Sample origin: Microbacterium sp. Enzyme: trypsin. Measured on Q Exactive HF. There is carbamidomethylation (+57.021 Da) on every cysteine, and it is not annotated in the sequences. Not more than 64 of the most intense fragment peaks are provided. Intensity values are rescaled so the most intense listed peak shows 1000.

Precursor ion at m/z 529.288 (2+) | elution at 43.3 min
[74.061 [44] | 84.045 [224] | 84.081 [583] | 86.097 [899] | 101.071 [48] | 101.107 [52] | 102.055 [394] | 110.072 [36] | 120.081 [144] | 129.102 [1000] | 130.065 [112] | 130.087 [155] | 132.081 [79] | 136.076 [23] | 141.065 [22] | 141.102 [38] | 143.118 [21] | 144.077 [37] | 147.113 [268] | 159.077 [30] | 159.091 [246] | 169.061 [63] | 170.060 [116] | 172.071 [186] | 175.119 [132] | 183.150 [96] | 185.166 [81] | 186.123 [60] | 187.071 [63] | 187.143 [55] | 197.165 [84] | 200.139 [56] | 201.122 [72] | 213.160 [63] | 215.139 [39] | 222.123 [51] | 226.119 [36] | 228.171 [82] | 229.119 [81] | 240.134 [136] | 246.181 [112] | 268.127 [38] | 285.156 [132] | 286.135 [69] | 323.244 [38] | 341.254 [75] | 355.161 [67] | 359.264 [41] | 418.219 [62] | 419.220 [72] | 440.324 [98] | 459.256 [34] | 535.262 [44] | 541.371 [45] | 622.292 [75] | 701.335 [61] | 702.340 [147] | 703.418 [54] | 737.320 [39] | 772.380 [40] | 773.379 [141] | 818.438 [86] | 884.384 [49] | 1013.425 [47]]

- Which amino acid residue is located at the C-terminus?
  Lysine [K].

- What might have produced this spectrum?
  [-17.0265]-QKDGTWLVK, near certain, 99%

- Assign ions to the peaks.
  imm(T) (74.06), a1 (84.05), imm(K-NH3) (84.08), imm(L/I) (86.10), imm(Q) (101.07), imm(K) (101.11), y1-H2O (129.10), y1-NH3 (130.09), y1 (147.11), imm(W) (159.09), b2-H2O (222.12), y2-H2O (228.17), b2 (240.13), y2 (246.18), y3-H2O (341.25), b3 (355.16), y3 (359.26), y6 (703.42), y7 (818.44)

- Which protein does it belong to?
  Probable malate:quinone oxidoreductase (mqo, A0A4Y4B1B1, Microbacterium maritypicum), residues 211 to 219.